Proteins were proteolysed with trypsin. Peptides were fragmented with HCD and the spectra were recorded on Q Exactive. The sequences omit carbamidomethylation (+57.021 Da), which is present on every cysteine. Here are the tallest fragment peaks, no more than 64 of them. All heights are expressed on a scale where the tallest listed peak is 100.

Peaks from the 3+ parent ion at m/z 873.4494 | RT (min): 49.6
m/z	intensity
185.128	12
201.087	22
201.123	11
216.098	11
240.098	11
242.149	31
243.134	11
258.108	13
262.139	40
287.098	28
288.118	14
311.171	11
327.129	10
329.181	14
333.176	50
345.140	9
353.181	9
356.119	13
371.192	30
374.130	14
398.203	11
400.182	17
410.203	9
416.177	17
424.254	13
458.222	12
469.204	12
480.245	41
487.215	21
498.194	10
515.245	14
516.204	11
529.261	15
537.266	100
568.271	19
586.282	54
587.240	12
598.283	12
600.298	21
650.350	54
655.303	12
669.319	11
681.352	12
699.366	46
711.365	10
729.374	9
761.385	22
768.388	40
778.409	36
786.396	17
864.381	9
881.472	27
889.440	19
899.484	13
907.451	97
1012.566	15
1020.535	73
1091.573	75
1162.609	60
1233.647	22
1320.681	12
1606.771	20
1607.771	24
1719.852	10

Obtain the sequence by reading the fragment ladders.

With a charge of 3+, the precursor at m/z 873.4494 amounts to 2617.326 Da as a neutral molecule.

Series: y; read from: C-terminus; start: water plus a proton (19.018):
y2 262.139: +243.121 = a gap consistent with D + K, or R + S
y3 333.176: +71.037 = A
y4 480.245: +147.069 = F
y5 537.266: +57.021 = G
y6 650.350: +113.084 = L/I
y7 778.409: +128.059 = Q
y8 907.451: +129.042 = E
y9 1020.535: +113.084 = L/I
y10 1091.573: +71.038 = A
y11 1162.609: +71.036 = A
y12 1233.647: +71.038 = A
y13 1320.681: +87.034 = S
y ion 1606.771: +286.090 = residues left unassigned
y ion 1719.852: +113.081 = L/I
Difference between MH+ and the last y ion: 898.48 = residues left unassigned

Starting from a proton (1.007), the b series reads from the N-terminus:
b ion 242.149: +241.142 = a gap consistent with L/I + Q
b ion 371.192: +129.043 = E
b ion 458.222: +87.030 = S
b ion 515.245: +57.023 = G
b ion 586.282: +71.037 = A
b ion 699.366: +113.084 = L/I
b ion 786.396: +87.030 = S
b ion 899.484: +113.088 = L/I
b ion 1012.566: +113.082 = L/I

From these steps alone: [241.142]ESGALSLL[286.090]SAAALEQLGFA[243.121]. Read L as L or I.

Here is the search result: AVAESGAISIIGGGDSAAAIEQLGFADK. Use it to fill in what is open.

- AVA: calculated 241.143, observed 241.142
- GGGD: calculated 286.091, observed 286.090
- DK: calculated 243.122, observed 243.121
The whole peptide comes to 2617.324 Da, against 2617.326 measured.

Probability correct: 99%
Matched peaks:
185.13,int. AI
201.09,int. AE
201.12,int. IS
216.10,int. SGA
240.10,int. EQ-H2O
242.15,b3
243.13,int. IE
258.11,int. EQ
262.14,y2
287.10,int. GGGD
288.12,int. AES
329.18,int. SGAI
333.18,y3
345.14,int. AESG
353.18,b4-H2O
371.19,b4
458.22,b5
480.25,y4
515.25,b6
537.27,y5
568.27,b7-H2O
586.28,b7
650.35,y6
681.35,b8-H2O
699.37,b8
761.39,y7-NH3
768.39,b9-H2O
778.41,y7
786.40,b9
881.47,b10-H2O
889.44,y8-H2O
899.48,b10
907.45,y8
1012.57,b11
1020.54,y9
1091.57,y10
1162.61,y11
1233.65,y12
1320.68,y13
1606.77,y17
1607.77,y17 iso1
1719.85,y18